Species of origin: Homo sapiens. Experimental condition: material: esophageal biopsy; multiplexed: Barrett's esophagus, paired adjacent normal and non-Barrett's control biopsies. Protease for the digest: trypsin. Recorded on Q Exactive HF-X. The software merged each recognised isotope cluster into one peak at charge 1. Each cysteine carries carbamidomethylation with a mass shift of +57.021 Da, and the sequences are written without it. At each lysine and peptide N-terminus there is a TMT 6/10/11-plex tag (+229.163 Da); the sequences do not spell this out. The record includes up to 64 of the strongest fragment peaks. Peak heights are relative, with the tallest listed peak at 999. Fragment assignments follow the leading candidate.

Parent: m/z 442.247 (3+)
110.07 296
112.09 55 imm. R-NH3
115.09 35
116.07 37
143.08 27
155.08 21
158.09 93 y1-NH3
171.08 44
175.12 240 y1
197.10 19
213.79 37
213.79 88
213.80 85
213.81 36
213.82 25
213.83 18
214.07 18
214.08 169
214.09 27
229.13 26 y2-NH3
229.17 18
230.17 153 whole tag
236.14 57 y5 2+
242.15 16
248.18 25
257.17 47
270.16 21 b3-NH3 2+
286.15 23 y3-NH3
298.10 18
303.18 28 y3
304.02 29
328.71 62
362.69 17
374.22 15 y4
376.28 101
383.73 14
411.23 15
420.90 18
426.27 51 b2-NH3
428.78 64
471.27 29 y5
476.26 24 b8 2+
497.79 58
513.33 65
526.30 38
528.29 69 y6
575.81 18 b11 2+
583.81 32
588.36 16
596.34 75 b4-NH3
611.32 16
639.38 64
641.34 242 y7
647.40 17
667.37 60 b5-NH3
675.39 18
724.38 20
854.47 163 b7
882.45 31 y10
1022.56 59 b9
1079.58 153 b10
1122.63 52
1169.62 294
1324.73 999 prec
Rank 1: GRP[+15.9949]GAP[+15.9949]GPAGAR, probability 75%
Observed mass: 1323.719 Da